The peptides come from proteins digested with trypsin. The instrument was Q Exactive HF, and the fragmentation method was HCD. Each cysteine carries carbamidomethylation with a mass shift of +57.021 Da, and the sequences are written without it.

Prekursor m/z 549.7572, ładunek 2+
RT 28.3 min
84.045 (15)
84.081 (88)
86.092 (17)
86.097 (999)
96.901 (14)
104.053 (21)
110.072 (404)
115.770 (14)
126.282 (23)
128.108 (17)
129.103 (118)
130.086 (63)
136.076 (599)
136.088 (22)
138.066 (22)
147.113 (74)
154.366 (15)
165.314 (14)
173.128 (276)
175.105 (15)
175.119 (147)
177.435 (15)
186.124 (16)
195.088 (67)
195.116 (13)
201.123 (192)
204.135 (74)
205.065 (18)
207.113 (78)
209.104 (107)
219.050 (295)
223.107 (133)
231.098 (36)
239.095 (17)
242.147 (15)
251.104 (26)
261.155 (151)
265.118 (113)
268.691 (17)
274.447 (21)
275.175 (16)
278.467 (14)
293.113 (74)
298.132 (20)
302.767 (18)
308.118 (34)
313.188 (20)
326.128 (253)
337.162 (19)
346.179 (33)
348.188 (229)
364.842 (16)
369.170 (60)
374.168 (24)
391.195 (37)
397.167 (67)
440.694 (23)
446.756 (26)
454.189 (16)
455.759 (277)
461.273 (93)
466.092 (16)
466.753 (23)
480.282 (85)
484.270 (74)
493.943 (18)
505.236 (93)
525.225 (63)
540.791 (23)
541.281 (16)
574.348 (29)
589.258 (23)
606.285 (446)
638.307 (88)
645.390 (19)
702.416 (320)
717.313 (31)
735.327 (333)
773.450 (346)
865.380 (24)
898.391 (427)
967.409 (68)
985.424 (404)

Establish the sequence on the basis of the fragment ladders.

The precursor ion at m/z 549.7572 carries charge 2+, so its neutral mass is 1097.500 Da.

y series, read from the C-terminus, beginning at water plus a proton (19.018):
y1 175.119: +156.101 = R
y3 391.195: +216.076 = a gap, perhaps D + T, or E + S
y4 505.236: +114.041 = N
y5 606.285: +101.049 = T
y6 735.327: +129.042 = E
y7 898.391: +163.064 = Y
y8 985.424: +87.033 = S
Between the last y ion and the whole peptide (MH+): 113.08 = L/I

That gives LSYETN{216.076}R; these steps do not settle the rest. L is written for L/I.

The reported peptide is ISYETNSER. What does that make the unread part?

The gap of 216.076 is SE, calculated 216.075.
The whole peptide comes to 1097.499 Da, against 1097.500 measured.

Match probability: 99%
Identified fragments: immonium L/I at 86.097, immonium Y at 136.076, y5 at 606.285, y7 at 898.391, y8 at 985.424, y6 at 735.327, a2 at 173.128, b2 at 201.123, y1 at 175.119, internal SY-28 at 223.107, internal YE-28 at 265.118, y4 at 505.236, internal YE at 293.113, y8-18 at 967.409, y3 at 391.195, internal ET at 231.098, b3-18 at 346.179, y6-18 at 717.313, internal SY at 251.104, y3-17 at 374.168, y5-17 at 589.258, y7-18^2 at 440.694, immonium E-18 at 84.045
Probably co-isolated: MGHAGAIISGGK [z=2] - y1 at 147.113, y2 at 204.135, y3 at 261.155, b3 at 326.128, y4 at 348.188, b4 at 397.167, b5 at 454.189, y5 at 461.273, b6 at 525.225, b7 at 638.307, y7 at 645.390, y8 at 702.416, y9 at 773.450